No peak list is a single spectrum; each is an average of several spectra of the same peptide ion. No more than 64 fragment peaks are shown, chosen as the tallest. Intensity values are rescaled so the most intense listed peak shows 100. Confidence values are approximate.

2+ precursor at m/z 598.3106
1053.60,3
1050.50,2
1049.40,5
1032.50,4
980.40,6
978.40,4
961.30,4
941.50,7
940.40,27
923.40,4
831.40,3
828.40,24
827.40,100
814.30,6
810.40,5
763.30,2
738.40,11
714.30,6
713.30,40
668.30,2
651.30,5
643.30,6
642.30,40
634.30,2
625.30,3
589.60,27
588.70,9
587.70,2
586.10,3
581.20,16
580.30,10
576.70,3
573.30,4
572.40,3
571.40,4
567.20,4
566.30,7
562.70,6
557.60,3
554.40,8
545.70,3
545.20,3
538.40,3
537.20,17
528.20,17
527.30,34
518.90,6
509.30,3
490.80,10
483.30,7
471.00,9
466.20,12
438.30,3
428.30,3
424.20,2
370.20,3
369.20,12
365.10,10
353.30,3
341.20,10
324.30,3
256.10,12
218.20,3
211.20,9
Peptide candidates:
* AALLNANYM(ox)AK [secure]
Calculated monoisotopic mass: 1194.6067 Da
Explained intensity: 76%
From protein: Putative glycine dehydrogenase (decarboxylating), mitochondrial (gcv2, Q09785)
Organism: Schizosaccharomyces pombe
Residues the ladder does not order: none
Identified fragments: 218.20 y2, 256.10 b3, 341.20 a4, 365.10 y3, 369.20 b4, 370.20 b4 13C, 466.20 b5-NH3, 471.00 y8^2+, 483.30 b5, 527.30 y9^2+, 528.20 y4, 537.20 b6-NH3, 554.40 b6, 589.60 p-H2O^2+, 625.30 y5-NH3, 642.30 y5, 643.30 y5 13C, 651.30 b7-NH3, 668.30 b7, 713.30 y6, 714.30 y6 13C, 810.40 y7-NH3, 814.30 b8-NH3, 827.40 y7, 828.40 y7 13C, 831.40 b8, 923.40 y8-NH3, 940.40 y8, 941.50 y8 13C, 978.40 b9, 1032.50 b10-NH3, 1049.40 b10, 1050.50 b10 13C, 1053.60 y9

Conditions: Sample from Schizosaccharomyces pombe. Fragmentation | CID. MS2 resolution: low (0.5 m/z tolerance).